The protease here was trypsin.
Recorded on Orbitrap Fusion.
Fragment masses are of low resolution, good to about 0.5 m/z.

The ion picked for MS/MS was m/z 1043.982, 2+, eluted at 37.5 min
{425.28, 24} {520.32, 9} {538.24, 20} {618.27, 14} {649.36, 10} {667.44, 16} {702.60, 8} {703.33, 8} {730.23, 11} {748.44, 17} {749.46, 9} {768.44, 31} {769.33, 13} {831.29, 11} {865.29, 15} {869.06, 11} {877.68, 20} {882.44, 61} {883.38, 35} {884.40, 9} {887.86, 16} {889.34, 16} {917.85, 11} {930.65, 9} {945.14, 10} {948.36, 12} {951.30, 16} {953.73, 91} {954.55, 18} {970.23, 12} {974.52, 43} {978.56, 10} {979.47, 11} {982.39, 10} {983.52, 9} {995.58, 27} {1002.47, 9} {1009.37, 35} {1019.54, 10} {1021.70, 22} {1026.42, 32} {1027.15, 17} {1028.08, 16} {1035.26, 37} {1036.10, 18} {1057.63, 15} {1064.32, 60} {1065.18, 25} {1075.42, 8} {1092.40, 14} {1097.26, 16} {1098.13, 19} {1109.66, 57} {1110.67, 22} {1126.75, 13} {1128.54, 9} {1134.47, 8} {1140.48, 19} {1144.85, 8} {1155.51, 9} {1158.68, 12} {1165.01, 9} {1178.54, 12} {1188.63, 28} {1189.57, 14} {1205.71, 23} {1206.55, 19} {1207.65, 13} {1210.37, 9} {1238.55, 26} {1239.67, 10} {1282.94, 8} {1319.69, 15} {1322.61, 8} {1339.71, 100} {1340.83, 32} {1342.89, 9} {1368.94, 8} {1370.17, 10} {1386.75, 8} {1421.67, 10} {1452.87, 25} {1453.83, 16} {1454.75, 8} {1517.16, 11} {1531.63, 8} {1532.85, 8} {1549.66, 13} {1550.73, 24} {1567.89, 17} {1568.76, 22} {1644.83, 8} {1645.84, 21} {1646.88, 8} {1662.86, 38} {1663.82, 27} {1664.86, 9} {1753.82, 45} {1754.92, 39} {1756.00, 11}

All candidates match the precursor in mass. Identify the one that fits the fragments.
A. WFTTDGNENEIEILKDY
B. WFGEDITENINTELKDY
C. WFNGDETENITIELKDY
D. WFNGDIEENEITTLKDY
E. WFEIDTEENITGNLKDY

The answer is WFGEDITENINTELKDY, option B. Per candidate, the matched b and y ions number 9 for A, 23 for B, 12 for C, 9 for D and 8 for E.

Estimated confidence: 0.99
Fragment annotation: 425.28 = y3 | 520.32 = b4 | 538.24 = y4 | 649.36 = y5-H2O | 667.44 = y5 | 748.44 = b6 | 749.46 = b6 isotope | 768.44 = y6 | 769.33 = y6 isotope | 877.68 = y15++ | 882.44 = y7 | 883.38 = y7 isotope | 953.73 = b16++ | 978.56 = b8 or y8-NH3 | 995.58 = y8 | 1035.26 = p-H2O++ | 1075.42 = b9-NH3 | 1109.66 = y9 | 1110.67 = y9 isotope | 1188.63 = b10-NH3 | 1189.57 = b10-NH3 isotope | 1205.71 = b10 | 1206.55 = b10 isotope | 1238.55 = y10 | 1239.67 = y10 isotope | 1319.69 = b11 | 1339.71 = y11 | 1340.83 = y11 isotope | 1452.87 = y12 | 1453.83 = y12 isotope | 1531.63 = b13-H2O | 1549.66 = b13 | 1567.89 = y13 | 1644.83 = b14-H2O | 1645.84 = b14-NH3 | 1646.88 = b14-NH3 isotope | 1662.86 = b14 | 1663.82 = b14 isotope | 1753.82 = y15 | 1754.92 = y15 isotope